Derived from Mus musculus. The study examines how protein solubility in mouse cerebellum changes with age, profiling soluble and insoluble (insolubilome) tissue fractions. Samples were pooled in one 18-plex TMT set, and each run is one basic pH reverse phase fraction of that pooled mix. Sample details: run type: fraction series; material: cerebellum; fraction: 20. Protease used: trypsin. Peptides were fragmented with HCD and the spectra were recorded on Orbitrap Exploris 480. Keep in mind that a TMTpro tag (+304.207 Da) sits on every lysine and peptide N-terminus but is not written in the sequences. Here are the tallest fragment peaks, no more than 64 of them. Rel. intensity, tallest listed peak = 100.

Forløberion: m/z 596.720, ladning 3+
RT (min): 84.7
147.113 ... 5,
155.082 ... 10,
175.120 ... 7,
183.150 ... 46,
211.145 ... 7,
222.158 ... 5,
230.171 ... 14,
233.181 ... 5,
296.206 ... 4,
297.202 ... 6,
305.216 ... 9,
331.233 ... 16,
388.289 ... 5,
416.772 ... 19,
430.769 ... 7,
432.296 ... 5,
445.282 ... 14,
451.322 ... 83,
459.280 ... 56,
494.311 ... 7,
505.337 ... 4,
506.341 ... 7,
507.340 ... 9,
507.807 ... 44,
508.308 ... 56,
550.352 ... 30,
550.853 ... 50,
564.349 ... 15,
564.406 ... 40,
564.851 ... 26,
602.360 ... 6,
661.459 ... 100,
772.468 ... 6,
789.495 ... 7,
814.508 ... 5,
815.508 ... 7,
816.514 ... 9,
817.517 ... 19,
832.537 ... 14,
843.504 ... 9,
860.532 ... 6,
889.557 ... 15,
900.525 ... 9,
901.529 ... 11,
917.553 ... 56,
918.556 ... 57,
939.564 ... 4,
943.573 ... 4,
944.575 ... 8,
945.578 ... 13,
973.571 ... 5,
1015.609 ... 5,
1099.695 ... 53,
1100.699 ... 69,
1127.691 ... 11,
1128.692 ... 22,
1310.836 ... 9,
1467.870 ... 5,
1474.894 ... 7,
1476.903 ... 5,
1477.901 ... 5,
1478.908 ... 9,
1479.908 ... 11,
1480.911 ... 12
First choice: RGTIGAGPIPIK
Conf.: 99%
PTMs: only the fixed ones; Formula: C69[13C]14H144N18[15N]4O20; Intensity explained: 62%; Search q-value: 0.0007; Neutral mass: 1787.138 Da; Order not fixed by the main ion series: R1-G5
Annotation:
| m/z | ion |
|---|---|
| 451.322 | y1 |
| 564.406 | y2 |
| 661.459 | y3 |
| 331.233 | y3(2+) |
| 789.495 | b5 |
| 860.532 | b6 |
| 430.769 | b6(2+) |
| 917.553 | b7 |
| 459.280 | b7(2+) |
| 507.807 | b8(2+) |
| 1127.691 | b9 |
| 564.349 | b9(2+) |
| 602.360 | b3-NH3 |
| 772.468 | b5-NH3 |
| 843.504 | b6-NH3 |
| 900.525 | b7-NH3 |
| 832.537 | a6 |
| 889.557 | a7 |
| 1099.695 | a9 |
| 305.216 | cleaved tag |
| 508.308 | b8(2+)+i |
| 918.556 | b7+i |
| 1100.699 | a9+i |